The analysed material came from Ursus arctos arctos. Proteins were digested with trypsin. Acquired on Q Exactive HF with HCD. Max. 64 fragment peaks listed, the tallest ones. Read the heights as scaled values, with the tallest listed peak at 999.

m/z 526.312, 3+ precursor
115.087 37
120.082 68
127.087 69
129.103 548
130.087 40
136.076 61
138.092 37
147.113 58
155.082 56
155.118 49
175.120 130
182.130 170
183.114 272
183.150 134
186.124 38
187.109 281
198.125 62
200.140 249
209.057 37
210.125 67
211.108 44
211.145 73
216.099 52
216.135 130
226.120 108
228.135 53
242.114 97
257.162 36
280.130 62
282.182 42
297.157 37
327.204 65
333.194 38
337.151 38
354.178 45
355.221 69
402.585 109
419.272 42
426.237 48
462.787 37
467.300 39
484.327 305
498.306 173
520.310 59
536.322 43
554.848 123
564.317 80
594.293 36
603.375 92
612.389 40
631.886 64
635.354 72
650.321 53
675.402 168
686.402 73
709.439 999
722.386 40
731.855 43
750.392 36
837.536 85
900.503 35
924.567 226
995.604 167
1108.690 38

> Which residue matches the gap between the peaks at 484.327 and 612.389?
The gap is 128.062, which matches glutamine (Q), residue mass 128.059.

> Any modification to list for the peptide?
No reportable modification.

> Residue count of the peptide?
Residue count: 15.

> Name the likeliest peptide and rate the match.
{"QVSGPLASKPQPIVR": "confident, 99%"}

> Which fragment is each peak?
internal-GP-CO at 127.087, internal-GP at 155.082, y1 at 175.120, internal-PL-CO at 183.150, internal-VS at 187.109, internal-PQ-CO at 198.125, a2 at 200.140, b2-H2O at 210.125, b2-NH3 at 211.108, internal-PL at 211.145, internal-SK at 216.135, internal-PQ at 226.120, b2 at 228.135, internal-SGP at 242.114, y2-NH3 at 257.162, internal-PLA at 282.182, b3-H2O at 297.157, b4-H2O at 354.178, y6++ at 355.221, y7++ at 419.272, b9-NH3++ at 426.237, y8++ at 462.787, y4-NH3 at 467.300, y4 at 484.327, y9++ at 498.306, precursor-H2O+++ at 520.310, y10++ at 554.848, b6-H2O at 564.317, y11++ at 603.375, y5 at 612.389, y12++ at 631.886, b7-H2O at 635.354, y13++ at 675.402, y6 at 709.439, b8-H2O at 722.386, y7 at 837.536, y8 at 924.567, y9 at 995.604, y10 at 1108.690

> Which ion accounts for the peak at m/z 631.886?
The signal at m/z 631.886 corresponds to y12++, namely the last 12 residues (GPLASKPQPIVR), charge 2+.

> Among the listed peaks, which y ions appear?
y1, y4, y5, y6, y7, y8, y9, y10, y11, y12 and y13.